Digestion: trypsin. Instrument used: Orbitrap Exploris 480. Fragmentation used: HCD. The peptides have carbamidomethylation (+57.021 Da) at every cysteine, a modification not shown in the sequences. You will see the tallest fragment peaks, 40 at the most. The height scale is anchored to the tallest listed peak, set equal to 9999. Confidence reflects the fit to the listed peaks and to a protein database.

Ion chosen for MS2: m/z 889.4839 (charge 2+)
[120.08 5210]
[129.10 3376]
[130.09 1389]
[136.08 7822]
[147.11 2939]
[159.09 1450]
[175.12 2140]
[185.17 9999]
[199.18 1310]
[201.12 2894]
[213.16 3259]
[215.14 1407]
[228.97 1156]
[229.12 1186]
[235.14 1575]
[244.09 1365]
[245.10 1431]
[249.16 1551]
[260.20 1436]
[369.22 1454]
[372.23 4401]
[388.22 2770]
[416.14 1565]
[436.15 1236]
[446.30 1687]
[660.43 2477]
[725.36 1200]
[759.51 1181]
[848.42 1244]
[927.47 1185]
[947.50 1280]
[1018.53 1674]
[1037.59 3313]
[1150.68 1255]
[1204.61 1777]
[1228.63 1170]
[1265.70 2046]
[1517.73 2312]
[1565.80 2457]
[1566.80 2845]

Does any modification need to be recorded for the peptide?
No modifications to list.

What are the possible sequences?
  VIGDQDIDYVTLSVIK, probability 99%

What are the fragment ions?
129.10 y1-H2O; 130.09 y1-NH3; 136.08 Y immonium; 147.11 y1; 185.17 a2; 201.12 int. VT; 213.16 b2; 215.14 int. TL; 229.12 int. DI; 244.09 int. DQ; 260.20 y2; 416.14 int. GDQD; 446.30 y4; 660.43 y6; 759.51 y7; 1037.59 y9; 1150.68 y10; 1265.70 y11; 1565.80 y14; 1566.80 y14 iso1

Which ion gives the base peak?
m/z 185.17 = a2; the first 2 residues (VI), charge 1+, minus CO.